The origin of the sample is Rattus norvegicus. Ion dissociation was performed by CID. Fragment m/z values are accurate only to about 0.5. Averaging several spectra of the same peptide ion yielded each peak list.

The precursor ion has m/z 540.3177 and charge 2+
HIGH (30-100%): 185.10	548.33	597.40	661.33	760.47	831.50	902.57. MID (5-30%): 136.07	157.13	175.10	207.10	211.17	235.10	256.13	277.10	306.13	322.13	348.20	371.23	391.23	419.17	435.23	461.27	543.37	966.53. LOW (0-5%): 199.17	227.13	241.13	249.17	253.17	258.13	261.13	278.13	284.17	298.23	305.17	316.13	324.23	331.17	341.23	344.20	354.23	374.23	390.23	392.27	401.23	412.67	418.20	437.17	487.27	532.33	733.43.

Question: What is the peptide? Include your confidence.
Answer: LAAYLLLM(+15.99)R [99%]

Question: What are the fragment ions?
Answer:
mz,ion
136.07,immonium Y
157.13,a2+ or y1-H2O+
175.10,y1+
185.10,b2+
256.13,b3+
305.17,y2-NH3+
322.13,y2+
331.17,y5++
391.23,a4+
401.23,b4-H2O+
418.20,y3-NH3+
419.17,b4+
435.23,y3+
532.33,b5+
548.33,y4+
661.33,y5+
966.53,y8+